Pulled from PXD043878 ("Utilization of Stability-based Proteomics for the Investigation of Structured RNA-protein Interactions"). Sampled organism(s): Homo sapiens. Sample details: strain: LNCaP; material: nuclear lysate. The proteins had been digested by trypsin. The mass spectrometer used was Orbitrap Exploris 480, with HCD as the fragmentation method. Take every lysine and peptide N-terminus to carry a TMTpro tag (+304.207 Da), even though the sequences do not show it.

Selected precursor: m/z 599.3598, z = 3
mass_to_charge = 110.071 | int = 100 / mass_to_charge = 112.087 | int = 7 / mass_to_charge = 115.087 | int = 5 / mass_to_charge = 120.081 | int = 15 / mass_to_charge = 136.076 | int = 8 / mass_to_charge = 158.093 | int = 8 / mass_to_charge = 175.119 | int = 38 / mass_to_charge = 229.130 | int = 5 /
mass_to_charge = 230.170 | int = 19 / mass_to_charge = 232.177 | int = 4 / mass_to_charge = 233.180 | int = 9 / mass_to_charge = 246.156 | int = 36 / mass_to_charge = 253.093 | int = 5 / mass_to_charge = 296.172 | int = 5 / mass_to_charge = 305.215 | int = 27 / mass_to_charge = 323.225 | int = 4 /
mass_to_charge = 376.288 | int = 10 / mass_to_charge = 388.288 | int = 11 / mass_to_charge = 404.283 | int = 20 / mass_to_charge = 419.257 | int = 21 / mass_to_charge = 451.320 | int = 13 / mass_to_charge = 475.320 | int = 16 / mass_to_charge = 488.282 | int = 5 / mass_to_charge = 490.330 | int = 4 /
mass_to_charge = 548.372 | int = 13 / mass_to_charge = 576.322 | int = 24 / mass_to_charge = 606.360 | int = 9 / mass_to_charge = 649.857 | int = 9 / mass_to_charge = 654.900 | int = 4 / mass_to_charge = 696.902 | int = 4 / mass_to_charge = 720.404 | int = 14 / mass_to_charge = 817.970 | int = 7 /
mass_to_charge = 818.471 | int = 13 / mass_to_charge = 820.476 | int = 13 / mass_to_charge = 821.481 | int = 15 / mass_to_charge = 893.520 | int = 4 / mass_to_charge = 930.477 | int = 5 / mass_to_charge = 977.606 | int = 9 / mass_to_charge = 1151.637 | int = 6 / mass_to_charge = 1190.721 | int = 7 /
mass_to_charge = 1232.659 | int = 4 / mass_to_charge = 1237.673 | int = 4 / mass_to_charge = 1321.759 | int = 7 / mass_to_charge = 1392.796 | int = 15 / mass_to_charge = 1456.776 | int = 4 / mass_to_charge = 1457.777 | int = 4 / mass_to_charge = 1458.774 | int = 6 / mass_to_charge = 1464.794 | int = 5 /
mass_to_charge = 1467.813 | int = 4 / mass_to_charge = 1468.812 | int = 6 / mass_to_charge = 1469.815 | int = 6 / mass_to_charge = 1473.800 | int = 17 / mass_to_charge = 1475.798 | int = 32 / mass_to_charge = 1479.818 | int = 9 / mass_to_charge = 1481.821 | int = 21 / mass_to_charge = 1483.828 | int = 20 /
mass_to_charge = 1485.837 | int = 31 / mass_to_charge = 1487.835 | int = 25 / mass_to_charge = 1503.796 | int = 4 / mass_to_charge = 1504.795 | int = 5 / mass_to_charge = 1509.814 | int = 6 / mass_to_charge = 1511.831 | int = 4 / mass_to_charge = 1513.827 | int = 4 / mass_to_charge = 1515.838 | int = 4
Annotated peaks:
- 175.119: y1
- 246.156: y2
- 488.282: y4
- 977.606: y6
- 1190.721: y8
- 1321.759: y9
- 1392.796: y10
- 696.902: y10++
- 404.283: b1
- 475.320: b2
- 606.360: b3
- 720.404: b4
- 654.900: b7++
- 158.093: y1-NH3
- 229.130: y2-NH3
- 376.288: a1
- 112.087: imm(R-NH3)
- 305.215: whole tag
Shortlist:
* VAMNVGKLEAR: firm
Modified residues: only the fixed ones
Elemental formula: C66[13C]14H140N18[15N]4O21S
Mass error: -3.3 ppm
Intensity explained: 30%
Backbone bonds with an ion: 8 of 10
Residues whose order the peaks leave open: G6-K7, L8-E9